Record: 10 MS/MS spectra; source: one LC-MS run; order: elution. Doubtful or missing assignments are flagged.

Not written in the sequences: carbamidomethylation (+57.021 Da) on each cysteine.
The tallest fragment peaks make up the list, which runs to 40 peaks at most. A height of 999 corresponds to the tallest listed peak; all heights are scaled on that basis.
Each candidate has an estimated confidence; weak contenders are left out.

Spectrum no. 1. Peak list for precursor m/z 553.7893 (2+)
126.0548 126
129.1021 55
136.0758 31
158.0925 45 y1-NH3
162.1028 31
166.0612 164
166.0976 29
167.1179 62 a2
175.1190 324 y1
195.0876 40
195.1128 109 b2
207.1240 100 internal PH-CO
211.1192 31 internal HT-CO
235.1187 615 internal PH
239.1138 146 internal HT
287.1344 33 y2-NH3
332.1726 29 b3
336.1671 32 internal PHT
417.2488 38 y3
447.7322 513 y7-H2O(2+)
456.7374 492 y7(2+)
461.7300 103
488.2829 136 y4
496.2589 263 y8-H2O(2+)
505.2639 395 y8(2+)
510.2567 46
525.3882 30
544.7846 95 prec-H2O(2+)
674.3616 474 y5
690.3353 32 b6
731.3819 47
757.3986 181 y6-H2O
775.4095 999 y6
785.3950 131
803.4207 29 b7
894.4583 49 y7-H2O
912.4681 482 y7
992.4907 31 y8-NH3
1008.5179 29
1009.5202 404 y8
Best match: PPHTWALER
Confidence: 99%
Modified residues: none
Theoretical neutral mass: 1105.5669 Da

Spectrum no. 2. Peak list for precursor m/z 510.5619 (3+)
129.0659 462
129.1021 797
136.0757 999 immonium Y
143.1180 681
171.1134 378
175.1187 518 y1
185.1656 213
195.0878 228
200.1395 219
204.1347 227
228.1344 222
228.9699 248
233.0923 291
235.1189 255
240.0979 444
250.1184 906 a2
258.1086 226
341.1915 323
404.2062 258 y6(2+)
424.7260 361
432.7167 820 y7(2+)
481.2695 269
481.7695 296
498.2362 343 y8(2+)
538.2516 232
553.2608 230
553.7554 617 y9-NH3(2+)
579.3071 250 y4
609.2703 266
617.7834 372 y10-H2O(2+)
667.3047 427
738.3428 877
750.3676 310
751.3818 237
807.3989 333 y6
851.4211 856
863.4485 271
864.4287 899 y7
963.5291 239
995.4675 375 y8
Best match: NYEQMGPMMMK(me)R
Confidence: 35%

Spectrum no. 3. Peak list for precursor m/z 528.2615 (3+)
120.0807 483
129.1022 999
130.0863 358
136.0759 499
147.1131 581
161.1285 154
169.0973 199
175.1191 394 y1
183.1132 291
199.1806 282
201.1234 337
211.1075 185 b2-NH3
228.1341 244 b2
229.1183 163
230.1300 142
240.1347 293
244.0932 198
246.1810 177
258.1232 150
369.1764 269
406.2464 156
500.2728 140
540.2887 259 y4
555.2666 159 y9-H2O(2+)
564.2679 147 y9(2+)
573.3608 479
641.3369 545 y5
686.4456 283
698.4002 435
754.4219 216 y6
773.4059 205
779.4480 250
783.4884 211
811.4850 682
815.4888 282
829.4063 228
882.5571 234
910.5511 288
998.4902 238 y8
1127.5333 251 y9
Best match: LNEVEDQ(deam)ITHIDR
Confidence: 95%
Modified residues: deamidation on Q7
Theoretical neutral mass: 1581.7635 Da

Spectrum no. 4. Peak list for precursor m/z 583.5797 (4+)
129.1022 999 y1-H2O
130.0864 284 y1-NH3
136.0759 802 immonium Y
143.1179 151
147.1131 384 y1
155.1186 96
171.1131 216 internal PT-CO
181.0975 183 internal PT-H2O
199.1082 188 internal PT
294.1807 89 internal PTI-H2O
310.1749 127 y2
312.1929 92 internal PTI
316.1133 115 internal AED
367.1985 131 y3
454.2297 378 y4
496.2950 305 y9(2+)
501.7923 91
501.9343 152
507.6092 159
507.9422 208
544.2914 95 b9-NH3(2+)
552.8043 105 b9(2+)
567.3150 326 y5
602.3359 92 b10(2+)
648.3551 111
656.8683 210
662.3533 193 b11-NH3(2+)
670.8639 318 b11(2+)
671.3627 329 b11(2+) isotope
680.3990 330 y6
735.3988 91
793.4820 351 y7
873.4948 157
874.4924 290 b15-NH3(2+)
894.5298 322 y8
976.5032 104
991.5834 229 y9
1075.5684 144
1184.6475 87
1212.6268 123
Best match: K(me)AEDLLYKEVHPTIIISGYK
Confidence: 45%
Not ruled out: KAEDLLYK(me)EVHPTIIISGYK [20%]; KAED(me)LLYKEVHPTIIISGYK [10%]; KAEDLLYKE(me)VHPTIIISGYK [5%]
These differ only in where the modification sits.

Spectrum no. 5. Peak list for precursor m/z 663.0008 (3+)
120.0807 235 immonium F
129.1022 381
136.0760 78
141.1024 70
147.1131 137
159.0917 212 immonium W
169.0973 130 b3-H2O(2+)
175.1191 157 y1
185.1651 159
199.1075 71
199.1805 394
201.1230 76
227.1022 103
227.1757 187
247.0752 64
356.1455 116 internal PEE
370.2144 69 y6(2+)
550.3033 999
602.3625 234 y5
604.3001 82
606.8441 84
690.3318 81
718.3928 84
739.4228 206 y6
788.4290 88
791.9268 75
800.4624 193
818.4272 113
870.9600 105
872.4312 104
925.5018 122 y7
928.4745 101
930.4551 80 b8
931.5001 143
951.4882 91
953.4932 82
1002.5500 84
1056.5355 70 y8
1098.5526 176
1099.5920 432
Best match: KPEEIEGFMWHTVNLR as its M+1 isotope
Confidence: 90%
Modified residues: none
Theoretical neutral mass: 1984.9829 Da

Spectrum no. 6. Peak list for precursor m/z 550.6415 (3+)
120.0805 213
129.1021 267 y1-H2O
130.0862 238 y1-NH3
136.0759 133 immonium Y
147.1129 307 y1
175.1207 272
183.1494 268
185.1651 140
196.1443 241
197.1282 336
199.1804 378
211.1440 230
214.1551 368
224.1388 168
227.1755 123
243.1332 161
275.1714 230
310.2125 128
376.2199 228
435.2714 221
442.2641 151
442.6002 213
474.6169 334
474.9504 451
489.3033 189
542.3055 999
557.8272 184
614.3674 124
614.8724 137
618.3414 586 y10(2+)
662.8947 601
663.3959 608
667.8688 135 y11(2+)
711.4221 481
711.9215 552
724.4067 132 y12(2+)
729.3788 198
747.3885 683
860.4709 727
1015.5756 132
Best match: TTLVID(me)DALRYVEK
Confidence: 15%
Not ruled out: TTLVIDD(me)ALRYVEK [15%]; TTLVIDDALRYVE(me)K [5%]; TTLVIDDALR(me)YVEK [5%]
These differ only in where the modification sits.

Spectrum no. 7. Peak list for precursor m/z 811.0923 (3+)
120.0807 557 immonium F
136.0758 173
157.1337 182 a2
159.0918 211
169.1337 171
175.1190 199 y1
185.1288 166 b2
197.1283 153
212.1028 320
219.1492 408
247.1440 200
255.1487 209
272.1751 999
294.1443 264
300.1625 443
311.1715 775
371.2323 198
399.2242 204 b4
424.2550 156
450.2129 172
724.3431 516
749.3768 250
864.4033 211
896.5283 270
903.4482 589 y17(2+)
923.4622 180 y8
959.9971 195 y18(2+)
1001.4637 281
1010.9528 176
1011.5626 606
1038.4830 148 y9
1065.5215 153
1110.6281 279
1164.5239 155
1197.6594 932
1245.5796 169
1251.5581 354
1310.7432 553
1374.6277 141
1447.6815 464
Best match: LADVILPAAASLEKDGTFVNTER as its M+1 isotope
Confidence: 90%
Modified residues: none
Theoretical neutral mass: 2429.2802 Da

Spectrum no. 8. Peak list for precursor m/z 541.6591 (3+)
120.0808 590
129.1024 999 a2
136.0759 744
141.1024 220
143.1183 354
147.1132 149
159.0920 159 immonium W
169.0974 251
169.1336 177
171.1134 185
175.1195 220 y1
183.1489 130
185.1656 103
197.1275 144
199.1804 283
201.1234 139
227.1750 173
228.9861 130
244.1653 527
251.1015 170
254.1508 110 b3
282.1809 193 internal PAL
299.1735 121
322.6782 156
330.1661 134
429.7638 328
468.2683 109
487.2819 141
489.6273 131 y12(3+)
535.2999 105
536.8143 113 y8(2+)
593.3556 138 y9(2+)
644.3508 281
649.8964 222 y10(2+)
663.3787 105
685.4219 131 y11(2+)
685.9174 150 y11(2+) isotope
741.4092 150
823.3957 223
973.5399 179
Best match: GVPALLIN(deam)EKWLIR
Confidence: 65%

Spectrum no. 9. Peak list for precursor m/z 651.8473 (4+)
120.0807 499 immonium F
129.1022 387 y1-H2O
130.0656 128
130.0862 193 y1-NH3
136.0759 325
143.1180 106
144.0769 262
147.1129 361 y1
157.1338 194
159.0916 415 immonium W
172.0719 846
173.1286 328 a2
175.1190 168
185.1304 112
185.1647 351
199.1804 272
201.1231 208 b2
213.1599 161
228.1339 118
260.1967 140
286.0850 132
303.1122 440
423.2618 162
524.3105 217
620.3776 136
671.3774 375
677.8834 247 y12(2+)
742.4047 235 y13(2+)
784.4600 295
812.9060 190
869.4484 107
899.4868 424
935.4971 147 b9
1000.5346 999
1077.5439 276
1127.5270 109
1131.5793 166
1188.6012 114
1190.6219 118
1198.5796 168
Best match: TVNIHALDAWEDAFNLALR(me)HGVK
Confidence: 25%
Not ruled out: TVNIHALDAWED(me)AFNLALRHGVK [5%]
These differ only in where the modification sits.

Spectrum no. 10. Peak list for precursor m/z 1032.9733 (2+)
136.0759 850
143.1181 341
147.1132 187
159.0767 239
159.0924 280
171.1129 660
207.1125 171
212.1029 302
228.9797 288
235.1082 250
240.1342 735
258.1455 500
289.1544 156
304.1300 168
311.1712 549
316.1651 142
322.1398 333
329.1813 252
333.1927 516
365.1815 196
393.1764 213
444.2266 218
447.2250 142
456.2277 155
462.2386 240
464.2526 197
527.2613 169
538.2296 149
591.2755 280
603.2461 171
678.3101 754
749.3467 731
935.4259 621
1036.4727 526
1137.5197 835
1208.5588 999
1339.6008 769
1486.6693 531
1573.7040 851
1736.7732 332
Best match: not identified

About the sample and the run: Conditions of this sample: organism: Metallosphaera javensis; material: whole cells; treatment: none (host monoculture). The enzyme used for digestion was trypsin. The fragmentation method was HCD, and the measurements were made on Orbitrap Exploris 480.